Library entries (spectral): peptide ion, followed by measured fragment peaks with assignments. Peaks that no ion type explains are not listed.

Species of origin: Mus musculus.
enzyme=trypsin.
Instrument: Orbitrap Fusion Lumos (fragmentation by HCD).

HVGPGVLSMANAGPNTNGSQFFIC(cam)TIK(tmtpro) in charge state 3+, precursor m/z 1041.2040
110.071 12 immonium H
120.081 15 immonium F
155.082 4 internal GP
209.140 23 a2
212.103 12 internal PN
216.098 8 internal NT
237.135 21 b2
244.075 6 internal C(cam)T-18
254.150 4 internal VGP
262.086 4 internal C(cam)T
267.150 6 internal FF-28
273.119 6 internal TNG
276.145 8 b3-18
294.156 6 b3
295.142 10 internal FF
305.215 7 tag ion
311.172 5 internal VGPG
313.151 7 internal PNT
370.174 4 internal GPNT
423.201 5 internal QFF
448.231 4 b5
451.320 100 y1
484.217 4 internal PNTNG
519.304 6 a6
547.298 13 b6
564.405 36 y2
632.391 5 a7
660.384 13 b7
665.454 36 y3
747.417 10 b8
825.485 55 y4
878.455 8 b9
921.501 6 a10
938.568 26 y5
949.492 11 b10
1063.535 14 b11
1085.634 12 y6
1086.640 13 y6 iso1
1106.579 8 a12
1134.574 18 b12
1135.571 19 b12 iso1
1174.576 5 b13-17
1191.597 17 b13
1192.599 18 b13 iso1
1232.703 8 y7
Estimated probability: 99%